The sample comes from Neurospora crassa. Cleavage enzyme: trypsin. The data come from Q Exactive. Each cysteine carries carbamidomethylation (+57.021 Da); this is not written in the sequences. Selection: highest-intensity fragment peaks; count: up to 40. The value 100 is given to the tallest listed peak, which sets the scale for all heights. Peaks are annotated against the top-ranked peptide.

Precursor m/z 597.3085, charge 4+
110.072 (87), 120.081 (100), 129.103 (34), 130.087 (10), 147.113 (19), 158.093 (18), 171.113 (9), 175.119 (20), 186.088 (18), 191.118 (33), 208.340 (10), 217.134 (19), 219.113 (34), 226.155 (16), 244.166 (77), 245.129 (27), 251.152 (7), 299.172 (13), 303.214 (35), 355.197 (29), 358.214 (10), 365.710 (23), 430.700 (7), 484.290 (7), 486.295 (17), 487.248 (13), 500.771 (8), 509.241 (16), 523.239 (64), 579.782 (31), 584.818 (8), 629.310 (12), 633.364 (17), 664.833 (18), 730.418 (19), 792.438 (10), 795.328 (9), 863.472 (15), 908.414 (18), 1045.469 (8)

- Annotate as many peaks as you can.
  147.113 [y1 +K], 244.166 [y2 +P], 486.295 [y4 +IE], 633.364 [y5 +F], 730.418 [y6 +P], 365.710 [y6²⁺], 186.088 [b2 +NA], 299.172 [b3 +I], 795.328 [b7], 908.414 [b8 +I], 1045.469 [b9 +H], 523.239 [b9²⁺], 579.782 [b10²⁺ +I], 629.310 [b11²⁺ +V], 664.833 [b12²⁺ +A], 129.103 [y1-H2O], 130.087 [y1-NH3], 226.155 [y2-H2O], 355.197 [y3-H2O], 158.093 [a2], 171.113 [int VA], 217.134 [int PF-CO], 245.129 [int PF], 251.152 [int IH], 358.214 [int PFI], 110.072 [Imm-H], 120.081 [Imm-F]

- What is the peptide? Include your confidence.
  NAIEHDDIHIVAVNDPFIEPK (99%)

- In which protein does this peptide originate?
  Glyceraldehyde-3-phosphate dehydrogenase (gpd-1, P54118), residues 20 to 40.

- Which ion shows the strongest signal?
  The peak at m/z 120.081 is Imm-F: the immonium ion of phenylalanine.

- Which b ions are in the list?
  b2, b3, b7, b8, b9, b10, b11 and b12.

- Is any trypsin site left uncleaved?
  No.